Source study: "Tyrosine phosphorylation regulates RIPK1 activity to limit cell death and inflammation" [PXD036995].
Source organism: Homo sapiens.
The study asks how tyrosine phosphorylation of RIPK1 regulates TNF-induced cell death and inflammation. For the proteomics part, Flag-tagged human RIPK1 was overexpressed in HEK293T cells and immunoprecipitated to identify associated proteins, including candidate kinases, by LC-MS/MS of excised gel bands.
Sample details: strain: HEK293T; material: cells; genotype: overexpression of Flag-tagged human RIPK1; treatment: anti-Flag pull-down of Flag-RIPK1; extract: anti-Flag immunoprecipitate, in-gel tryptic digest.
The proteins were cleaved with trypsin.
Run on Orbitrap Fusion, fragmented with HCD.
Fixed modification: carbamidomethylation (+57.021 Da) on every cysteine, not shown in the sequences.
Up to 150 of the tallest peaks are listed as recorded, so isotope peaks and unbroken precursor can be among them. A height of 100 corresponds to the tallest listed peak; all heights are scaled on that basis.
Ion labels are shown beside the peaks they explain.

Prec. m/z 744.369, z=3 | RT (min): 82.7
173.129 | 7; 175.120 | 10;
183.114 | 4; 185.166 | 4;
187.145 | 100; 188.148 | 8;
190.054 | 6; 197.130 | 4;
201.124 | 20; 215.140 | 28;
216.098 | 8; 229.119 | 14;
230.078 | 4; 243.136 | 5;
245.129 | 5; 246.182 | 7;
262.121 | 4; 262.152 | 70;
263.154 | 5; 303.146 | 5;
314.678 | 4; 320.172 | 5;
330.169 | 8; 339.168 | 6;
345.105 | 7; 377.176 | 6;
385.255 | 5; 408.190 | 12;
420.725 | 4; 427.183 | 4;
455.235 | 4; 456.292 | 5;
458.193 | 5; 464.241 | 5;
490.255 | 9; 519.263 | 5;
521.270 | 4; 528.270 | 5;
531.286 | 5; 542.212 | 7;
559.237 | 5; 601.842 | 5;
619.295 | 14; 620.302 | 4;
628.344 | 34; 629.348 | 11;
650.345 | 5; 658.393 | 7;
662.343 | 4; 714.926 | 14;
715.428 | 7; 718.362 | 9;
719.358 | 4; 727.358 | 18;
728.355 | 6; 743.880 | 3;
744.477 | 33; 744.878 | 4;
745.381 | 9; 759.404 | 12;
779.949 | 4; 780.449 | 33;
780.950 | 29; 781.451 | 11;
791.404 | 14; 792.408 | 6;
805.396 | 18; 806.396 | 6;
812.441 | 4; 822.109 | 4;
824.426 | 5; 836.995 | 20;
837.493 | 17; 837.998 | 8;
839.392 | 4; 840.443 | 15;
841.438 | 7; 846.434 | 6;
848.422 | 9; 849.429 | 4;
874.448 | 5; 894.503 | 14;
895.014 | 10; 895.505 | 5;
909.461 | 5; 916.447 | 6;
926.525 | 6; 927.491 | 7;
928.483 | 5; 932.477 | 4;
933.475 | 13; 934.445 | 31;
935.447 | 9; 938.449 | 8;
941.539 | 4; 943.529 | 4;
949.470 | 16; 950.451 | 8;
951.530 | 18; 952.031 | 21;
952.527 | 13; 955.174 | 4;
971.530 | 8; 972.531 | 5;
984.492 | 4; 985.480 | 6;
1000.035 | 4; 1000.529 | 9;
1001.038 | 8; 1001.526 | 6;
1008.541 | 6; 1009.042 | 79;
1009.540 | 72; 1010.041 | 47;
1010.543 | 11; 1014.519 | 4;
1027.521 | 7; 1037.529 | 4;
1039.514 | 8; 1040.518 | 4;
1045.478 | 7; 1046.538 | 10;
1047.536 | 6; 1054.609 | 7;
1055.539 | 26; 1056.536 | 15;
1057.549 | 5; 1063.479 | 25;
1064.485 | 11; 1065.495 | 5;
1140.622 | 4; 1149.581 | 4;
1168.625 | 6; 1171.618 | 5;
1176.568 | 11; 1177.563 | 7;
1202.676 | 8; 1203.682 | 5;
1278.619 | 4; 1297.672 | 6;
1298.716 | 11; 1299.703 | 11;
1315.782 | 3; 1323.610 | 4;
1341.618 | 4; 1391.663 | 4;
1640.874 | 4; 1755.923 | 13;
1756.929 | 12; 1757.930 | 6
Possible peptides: not identified
Observed mass: 2230.085 Da